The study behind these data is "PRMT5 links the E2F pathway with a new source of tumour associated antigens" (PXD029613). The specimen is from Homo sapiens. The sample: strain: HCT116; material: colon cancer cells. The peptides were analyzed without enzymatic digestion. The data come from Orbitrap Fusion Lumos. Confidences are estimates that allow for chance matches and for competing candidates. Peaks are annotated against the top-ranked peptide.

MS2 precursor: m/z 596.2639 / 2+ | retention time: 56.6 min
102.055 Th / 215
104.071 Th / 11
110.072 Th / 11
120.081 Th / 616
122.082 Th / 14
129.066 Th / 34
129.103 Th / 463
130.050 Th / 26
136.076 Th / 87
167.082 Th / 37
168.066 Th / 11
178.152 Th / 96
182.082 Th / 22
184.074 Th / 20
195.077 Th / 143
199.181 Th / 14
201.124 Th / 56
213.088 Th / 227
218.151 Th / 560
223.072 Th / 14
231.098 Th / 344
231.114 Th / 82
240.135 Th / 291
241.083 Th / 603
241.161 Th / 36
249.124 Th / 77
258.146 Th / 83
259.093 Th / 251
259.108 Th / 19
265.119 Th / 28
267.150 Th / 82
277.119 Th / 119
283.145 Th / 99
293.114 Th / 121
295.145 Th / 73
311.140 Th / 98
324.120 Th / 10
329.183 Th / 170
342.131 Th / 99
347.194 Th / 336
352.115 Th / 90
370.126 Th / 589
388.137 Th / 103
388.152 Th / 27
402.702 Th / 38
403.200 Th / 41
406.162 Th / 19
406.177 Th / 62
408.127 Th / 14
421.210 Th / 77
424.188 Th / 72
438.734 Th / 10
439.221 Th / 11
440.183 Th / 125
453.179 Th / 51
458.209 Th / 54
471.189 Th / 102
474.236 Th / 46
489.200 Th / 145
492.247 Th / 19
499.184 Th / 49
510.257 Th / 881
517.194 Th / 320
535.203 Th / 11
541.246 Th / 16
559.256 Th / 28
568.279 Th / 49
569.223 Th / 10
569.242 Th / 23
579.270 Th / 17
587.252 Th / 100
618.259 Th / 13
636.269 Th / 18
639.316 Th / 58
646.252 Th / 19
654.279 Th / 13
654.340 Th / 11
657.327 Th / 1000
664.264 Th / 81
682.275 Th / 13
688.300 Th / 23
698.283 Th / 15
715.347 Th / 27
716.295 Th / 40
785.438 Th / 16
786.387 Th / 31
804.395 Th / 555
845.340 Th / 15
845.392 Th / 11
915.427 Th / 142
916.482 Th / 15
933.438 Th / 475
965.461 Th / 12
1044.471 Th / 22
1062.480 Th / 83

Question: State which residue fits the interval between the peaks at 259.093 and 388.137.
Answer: Subtraction gives 129.044, which matches the residue mass of glutamate (E) (129.043).

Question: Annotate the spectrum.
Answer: 218.151 (y2 +KA), 347.194 (y3 +E), 510.257 (y4 +Y), 657.327 (y5 +F), 804.395 (y6 +F), 402.702 (y6^2+), 933.438 (y7 +E), 1062.480 (y8 +E), 259.093 (b2 +EE), 388.137 (b3 +E), 535.203 (b4 +F), 682.275 (b5 +F), 845.340 (b6 +Y), 201.124 (y2-NH3), 329.183 (y3-H2O), 492.247 (y4-H2O), 639.316 (y5-H2O), 786.387 (y6-H2O), 915.427 (y7-H2O), 1044.471 (y8-H2O), 241.083 (b2-H2O), 370.126 (b3-H2O), 517.194 (b4-H2O), 664.264 (b5-H2O), 102.055 (a1), 231.098 (a2), 654.279 (a5), 240.135 (internal EK-H2O), 249.124 (internal EF-CO), 258.146 (internal EK), 259.108 (internal EF-H2O), 265.119 (internal YE-CO), 267.150 (internal FF-CO), 277.119 (internal EF), 283.145 (internal FY-CO), 293.114 (internal YE), 295.145 (internal FF), 311.140 (internal FY), 388.152 (internal EEF-H2O), 403.200 (internal YEK-H2O), 406.162 (internal EEF), 406.177 (internal EFF-H2O), 421.210 (internal YEK), 424.188 (internal EFF), 440.183 (internal FYE), 458.209 (internal FFY), 568.279 (internal FYEK), 587.252 (internal EFFY), 120.081 (imm F), 136.076 (imm Y)

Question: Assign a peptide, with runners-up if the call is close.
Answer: EEEFFYEKA (very strong, 99%)

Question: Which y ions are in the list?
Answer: y2, y3, y4, y5, y6, y7 and y8.

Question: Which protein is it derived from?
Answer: BRCA2 and CDKN1A-interacting protein (BCCIP, Q9P287), residues 252 to 260.